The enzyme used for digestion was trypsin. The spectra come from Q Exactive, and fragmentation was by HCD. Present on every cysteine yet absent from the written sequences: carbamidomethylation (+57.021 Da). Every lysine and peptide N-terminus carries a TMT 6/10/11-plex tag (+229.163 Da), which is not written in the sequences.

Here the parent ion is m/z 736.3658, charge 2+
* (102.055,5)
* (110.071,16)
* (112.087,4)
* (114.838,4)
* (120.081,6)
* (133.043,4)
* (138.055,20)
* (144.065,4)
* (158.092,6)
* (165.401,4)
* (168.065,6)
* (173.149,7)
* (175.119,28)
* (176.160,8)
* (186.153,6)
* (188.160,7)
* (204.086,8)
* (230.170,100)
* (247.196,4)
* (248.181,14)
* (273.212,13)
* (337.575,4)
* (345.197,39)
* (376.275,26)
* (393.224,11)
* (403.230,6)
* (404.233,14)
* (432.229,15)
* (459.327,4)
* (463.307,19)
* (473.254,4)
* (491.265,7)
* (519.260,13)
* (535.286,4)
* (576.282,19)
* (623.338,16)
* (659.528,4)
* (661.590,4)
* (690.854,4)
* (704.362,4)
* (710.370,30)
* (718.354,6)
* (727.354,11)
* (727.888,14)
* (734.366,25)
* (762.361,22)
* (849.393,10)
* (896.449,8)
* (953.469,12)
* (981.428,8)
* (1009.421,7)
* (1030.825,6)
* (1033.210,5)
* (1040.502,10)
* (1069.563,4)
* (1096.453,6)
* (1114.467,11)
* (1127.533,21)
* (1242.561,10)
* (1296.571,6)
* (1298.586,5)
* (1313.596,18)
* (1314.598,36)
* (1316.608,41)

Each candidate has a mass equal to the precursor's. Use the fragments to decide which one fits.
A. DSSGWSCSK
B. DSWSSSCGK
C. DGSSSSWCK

(A)
The number of matched b and y ions is 16 for A, 6 for B and 6 for C.

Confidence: very high
Fragment ions: 376.28 is y_1 +K, 463.31 is y_2 +S, 623.34 is y_3 +C, 710.37 is y_4 +S, 896.45 is y_5 +W, 953.47 is y_6 +G, 1040.50 is y_7 +S, 1127.53 is y_8 +S, 345.20 is b_1 +D, 432.23 is b_2 +S, 519.26 is b_3 +S, 576.28 is b_4 +G, 762.36 is b_5 +W, 849.39 is b_6 +S, 1009.42 is b_7 +C, 1096.45 is b_8 +S, 404.23 is a_2, 491.27 is a_3, 734.37 is a_5, 981.43 is a_7, 727.35 is p-H2O²⁺, 133.04 is immonium C(cam), 230.17 is intact tag